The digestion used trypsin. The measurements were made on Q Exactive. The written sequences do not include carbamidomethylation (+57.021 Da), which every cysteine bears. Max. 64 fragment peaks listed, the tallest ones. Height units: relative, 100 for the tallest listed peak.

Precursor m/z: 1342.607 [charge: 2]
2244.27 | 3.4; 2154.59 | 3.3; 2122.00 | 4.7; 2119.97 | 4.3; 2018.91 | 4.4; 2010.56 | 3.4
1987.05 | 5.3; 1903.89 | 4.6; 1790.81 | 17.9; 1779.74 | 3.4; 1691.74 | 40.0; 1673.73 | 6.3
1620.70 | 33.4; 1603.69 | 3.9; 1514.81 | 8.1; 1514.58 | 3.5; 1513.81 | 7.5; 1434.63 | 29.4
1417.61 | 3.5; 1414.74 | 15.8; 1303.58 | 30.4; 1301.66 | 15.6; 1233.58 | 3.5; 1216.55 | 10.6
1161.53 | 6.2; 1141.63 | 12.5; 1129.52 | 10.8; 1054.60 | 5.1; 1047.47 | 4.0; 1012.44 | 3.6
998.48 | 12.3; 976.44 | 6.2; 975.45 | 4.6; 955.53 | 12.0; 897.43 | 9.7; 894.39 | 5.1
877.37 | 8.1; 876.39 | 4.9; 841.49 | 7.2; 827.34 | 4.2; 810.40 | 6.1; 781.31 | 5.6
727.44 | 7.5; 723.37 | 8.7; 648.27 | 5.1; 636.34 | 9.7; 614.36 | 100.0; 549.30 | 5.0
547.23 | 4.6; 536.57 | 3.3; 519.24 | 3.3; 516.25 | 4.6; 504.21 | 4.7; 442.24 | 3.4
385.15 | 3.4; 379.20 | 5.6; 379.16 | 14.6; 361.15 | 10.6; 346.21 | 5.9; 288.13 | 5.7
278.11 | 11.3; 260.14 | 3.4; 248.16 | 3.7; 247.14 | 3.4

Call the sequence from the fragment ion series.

The precursor at m/z 1342.607, charge 2+, has a neutral mass of 2683.199 Da.

y ladder, starting at 19.018 for water plus a proton, read from the C-terminus:
y2 248.16: +229.14 = possibly K + T (order not shown)
y3 379.20: +131.04 = M
y5 549.30: +170.10 = possibly A + V, or G + L/I (order not shown)
y6 636.34: +87.04 = S
y7 723.37: +87.03 = S
y8 810.40: +87.03 = S
y9 897.43: +87.03 = S
y10 998.48: +101.05 = T
y11 1129.52: +131.04 = M
y12 1216.55: +87.03 = S
y13 1303.58: +87.03 = S
y14 1434.63: +131.05 = M
y15 1620.70: +186.07 = W
y16 1691.74: +71.04 = A
y17 1790.81: +99.07 = V
y18 1903.89: +113.08 = L/I
y19 2018.91: +115.02 = D
y20 2119.97: +101.06 = T
From the end of the y ladder to the whole peptide (MH+): 564.24 = an unresolved gap

From a start of one proton (1.007), the b ions read from the N-terminal end:
b2 278.11: +277.10 = possibly N + Y (order not shown)
b3 379.16: +101.05 = T
b? 781.31: +402.15 = an unresolved gap
b? 894.39: +113.08 = L/I

Joining the ladders at b 379.16 and y 2119.97: 186.08 = W

Putting the steps together: {277.10}TWTDLVAWMSSMTSSSS{170.10}M{229.14}. This is not a full sequence. I and L are not distinguished.

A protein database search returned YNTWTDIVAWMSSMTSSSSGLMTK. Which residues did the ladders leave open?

277.10 Da is YN, whose residues add up to 277.106.
170.10 Da is GL, whose residues add up to 170.106.
229.14 Da is TK, whose residues add up to 229.143.
Calculated mass 2683.197 Da; observed 2683.199 Da.

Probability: 99%
Peak identities: 248.16 is y2 | 260.14 is TW-CO internal | 278.11 is b2 | 288.13 is TW internal | 361.15 is b3-H2O | 379.16 is b3 | 379.20 is y3 | 504.21 is TWTD internal | 516.25 is WTDI internal | 547.23 is b4-H2O | 549.30 is y5 | 636.34 is y6 | 648.27 is b5-H2O | 723.37 is y7 | 781.31 is b6 | 810.40 is y8 | 876.39 is b7-H2O | 877.37 is b7-NH3 | 894.39 is b7 | 897.43 is y9 | 975.45 is b8-H2O | 976.44 is b8-NH3 | 998.48 is y10 | 1047.47 is b9-NH3 | 1129.52 is y11 | 1216.55 is y12 | 1303.58 is y13 | 1417.61 is y14-NH3 | 1434.63 is y14 | 1603.69 is y15-NH3 | 1620.70 is y15 | 1673.73 is y16-H2O | 1691.74 is y16 | 1790.81 is y17 | 1903.89 is y18 | 2018.91 is y19 | 2119.97 is y20